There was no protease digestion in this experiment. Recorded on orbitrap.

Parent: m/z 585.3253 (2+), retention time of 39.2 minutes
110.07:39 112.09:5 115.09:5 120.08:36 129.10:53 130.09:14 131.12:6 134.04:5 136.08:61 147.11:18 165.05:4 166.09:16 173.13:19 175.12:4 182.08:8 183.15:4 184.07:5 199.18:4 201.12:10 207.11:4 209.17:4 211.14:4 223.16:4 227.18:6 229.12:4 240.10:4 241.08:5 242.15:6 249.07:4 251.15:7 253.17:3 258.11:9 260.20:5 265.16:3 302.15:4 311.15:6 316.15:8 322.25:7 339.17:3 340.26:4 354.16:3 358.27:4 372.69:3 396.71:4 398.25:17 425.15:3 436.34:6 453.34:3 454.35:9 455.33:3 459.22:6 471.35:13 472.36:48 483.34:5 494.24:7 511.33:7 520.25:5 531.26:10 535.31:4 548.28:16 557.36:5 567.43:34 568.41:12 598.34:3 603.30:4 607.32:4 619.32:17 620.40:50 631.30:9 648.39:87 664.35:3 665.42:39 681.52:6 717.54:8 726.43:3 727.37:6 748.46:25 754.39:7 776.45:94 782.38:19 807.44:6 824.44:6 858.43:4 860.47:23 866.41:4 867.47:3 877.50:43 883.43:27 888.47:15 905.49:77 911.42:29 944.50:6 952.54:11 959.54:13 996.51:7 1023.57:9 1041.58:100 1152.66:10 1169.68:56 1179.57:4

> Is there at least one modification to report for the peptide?
No, none to report.

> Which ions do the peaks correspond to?
166.09 = y1; 265.16 = y2; 242.15 = b2; 398.25 = b3; 511.33 = b4; 648.39 = b5; 776.45 = b6; 905.49 = b7; 754.39 = y6-18; 888.47 = b7-17; 483.34 = a4; 620.40 = a5; 748.46 = a6; 877.50 = a7; 494.24 = internal-HQEV; 535.31 = internal-QRIH; 110.07 = imm H; 112.09 = imm R-17; 120.08 = imm F

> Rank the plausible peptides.
LQRIHQEVF [0.99]

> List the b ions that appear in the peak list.
b2, b3, b4, b5, b6 and b7.